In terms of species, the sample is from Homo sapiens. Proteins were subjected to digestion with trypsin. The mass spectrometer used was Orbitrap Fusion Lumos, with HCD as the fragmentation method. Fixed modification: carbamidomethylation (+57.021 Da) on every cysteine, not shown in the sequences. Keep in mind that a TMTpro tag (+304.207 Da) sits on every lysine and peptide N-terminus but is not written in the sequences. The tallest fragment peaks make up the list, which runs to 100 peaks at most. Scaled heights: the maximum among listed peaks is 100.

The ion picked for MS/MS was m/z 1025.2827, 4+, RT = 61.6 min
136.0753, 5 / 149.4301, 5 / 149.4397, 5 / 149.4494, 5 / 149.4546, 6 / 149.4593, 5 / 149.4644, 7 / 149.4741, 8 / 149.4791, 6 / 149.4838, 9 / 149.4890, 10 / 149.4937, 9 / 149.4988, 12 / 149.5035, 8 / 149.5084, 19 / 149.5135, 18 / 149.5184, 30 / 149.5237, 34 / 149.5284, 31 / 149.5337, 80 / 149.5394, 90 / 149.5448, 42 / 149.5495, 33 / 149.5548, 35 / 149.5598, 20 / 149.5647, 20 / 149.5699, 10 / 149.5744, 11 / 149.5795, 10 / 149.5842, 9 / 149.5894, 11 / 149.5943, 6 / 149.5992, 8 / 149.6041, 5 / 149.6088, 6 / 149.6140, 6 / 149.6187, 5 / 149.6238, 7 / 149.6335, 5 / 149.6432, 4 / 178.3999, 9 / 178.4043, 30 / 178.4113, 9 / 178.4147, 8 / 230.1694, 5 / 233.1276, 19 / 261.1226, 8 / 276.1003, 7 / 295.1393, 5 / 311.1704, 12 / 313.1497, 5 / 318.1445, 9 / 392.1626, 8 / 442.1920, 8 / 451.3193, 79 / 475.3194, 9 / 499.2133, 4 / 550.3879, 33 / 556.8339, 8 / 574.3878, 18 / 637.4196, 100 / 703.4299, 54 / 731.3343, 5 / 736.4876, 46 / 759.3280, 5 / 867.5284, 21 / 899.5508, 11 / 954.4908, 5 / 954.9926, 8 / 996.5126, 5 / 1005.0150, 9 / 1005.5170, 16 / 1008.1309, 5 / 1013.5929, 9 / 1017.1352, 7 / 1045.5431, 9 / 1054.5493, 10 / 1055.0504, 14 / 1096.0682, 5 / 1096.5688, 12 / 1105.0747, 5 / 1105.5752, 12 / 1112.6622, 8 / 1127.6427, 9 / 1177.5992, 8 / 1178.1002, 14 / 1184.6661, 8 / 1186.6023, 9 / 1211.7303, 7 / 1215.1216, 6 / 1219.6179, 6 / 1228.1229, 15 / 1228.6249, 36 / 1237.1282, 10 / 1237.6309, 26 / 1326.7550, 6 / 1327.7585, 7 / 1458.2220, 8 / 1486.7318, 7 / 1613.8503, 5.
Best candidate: GLVEPVNVVDNGDGTHTVTYTPSQEGPYMVSVK
Conf.: confident, 99%
Competing matches: -
Modified residues: only the fixed ones
Precursor error: +2.5 ppm
Matched intensity: 47%
Bond coverage: 22 of 32
Source protein: Filamin-B (FLNB, O75369)
Residues: 1464-1496
Protein's organism: Homo sapiens
Order taken from the database: G1-L2, P5-V6, N11-G14, T15-H16, P22-E25, P27-Y28
Identified fragments: {"637.4196": "y3", "451.3193": "y1", "703.4299": "b4", "736.4876": "y4", "1228.6249": "b21-NH3^2", "550.3879": "y2", "1237.6309": "b21^2 isotope", "867.5284": "y5", "574.3878": "b3", "1005.5170": "b17^2 isotope", "1228.1229": "b21-H2O^2", "1178.1002": "b20-NH3^2", "1055.0504": "b18^2 isotope", "1096.5688": "b19-NH3^2", "311.1704": "internal PVN", "1105.5752": "b19^2 isotope", "899.5508": "b6", "1237.1282": "b21^2", "1054.5493": "b18^2", "318.1445": "internal GPY", "475.3194": "b2", "1013.5929": "b7", "1005.0150": "b17^2", "1186.6023": "b20^2", "1045.5431": "y16^2", "1127.6427": "y7", "1112.6622": "b8", "1184.6661": "y8", "442.1920": "internal PSQE", "392.1626": "internal PYM", "1177.5992": "b20-H2O^2", "954.9926": "b16^2 isotope", "1327.7585": "b10 isotope", "1211.7303": "b9", "1215.1216": "y19^2", "1326.7550": "b10", "313.1497": "internal PSQ", "295.1393": "internal PSQ-H2O", "1096.0682": "y17^2", "136.0753": "Y immonium", "1105.0747": "b19^2", "954.4908": "b16^2", "499.2133": "internal PSQEG"}